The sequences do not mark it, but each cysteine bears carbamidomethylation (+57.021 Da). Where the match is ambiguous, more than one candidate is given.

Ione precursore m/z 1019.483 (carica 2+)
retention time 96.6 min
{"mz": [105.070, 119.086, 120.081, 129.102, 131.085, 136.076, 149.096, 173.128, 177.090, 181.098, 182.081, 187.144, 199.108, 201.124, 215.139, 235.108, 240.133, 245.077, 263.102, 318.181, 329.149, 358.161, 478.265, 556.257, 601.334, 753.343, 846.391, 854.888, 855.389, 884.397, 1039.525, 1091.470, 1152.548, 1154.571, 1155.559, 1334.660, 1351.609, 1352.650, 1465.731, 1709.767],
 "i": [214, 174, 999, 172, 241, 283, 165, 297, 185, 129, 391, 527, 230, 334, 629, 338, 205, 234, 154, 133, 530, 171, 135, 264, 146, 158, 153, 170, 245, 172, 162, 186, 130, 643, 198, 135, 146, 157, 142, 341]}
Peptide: VTGTFIEKYDPTIEDFY 90%
Formula: C96H136N18O31; Calculated mass: 2036.9619 Da; Matched intensity: 70%; Cleavages seen: 7 of 16; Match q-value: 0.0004; Residues whose order the peaks leave open: V1-T2, G3-Y9, P11-T12, E14-D15
Explained peaks: 120.081 = imm. F | 136.076 = imm. Y | 173.128 = a_2 | 181.098 = internal PT-H2O | 182.081 = y_1 | 187.144 = internal TI-CO | 199.108 = internal PT | 201.124 = b_2 | 215.139 = internal TI | 235.108 = internal DF-CO | 240.133 = b_3-H2O | 245.077 = internal ED | 263.102 = internal DF | 329.149 = y_2 | 358.161 = internal IED | 556.257 = internal PTIED | 601.334 = b_6-H2O | 884.397 = y_7 | 1039.525 = b_9 | 1154.571 = b_10 | 1334.660 = b_12-H2O | 1352.650 = b_12 | 1465.731 = b_13

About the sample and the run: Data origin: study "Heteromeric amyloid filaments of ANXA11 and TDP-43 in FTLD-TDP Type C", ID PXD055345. Source species: Homo sapiens. The sample: material: prefrontal cortex, sarkosyl-insoluble filament extract; clinical group: FTLD-TDP type C; extract: sarkosyl-insoluble, chymotrypsin digest; fraction: 5. Digest: chymotrypsin. Acquisition: HCD on Q Exactive Plus.